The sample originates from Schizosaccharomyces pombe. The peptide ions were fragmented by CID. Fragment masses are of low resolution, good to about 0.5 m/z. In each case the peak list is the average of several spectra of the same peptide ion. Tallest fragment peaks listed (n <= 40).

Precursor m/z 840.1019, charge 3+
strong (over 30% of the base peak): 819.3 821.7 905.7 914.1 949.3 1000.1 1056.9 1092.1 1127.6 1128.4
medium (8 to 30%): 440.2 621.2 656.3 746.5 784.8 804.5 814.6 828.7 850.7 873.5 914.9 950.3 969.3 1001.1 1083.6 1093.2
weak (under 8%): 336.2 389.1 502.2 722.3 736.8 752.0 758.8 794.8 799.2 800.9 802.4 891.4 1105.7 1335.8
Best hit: TYAAITAQAPVMVHNLWSFVNGK (0.90)
Molecular formula: C116H176N30O31S
Backbone bonds with an ion: 8 of 22
Residues whose order the peaks leave open: T1-Y2, Q8-A9, P10-N15, L16-K23
Identified fragments: 1000.1 -> y18²⁺ | 949.3 -> y17²⁺ | 1127.6 -> y21²⁺ | 1056.9 -> y19²⁺ | 914.1 -> y16²⁺ | 1092.1 -> y20²⁺ | 814.6 -> y14²⁺ | 784.8 -> b15²⁺ | 873.5 -> b9-H2O | 621.2 -> b6 | 389.1 -> b4-H2O | 802.4 -> b8-H2O | 336.2 -> b3 | 891.4 -> b9 | 502.2 -> b5-H2O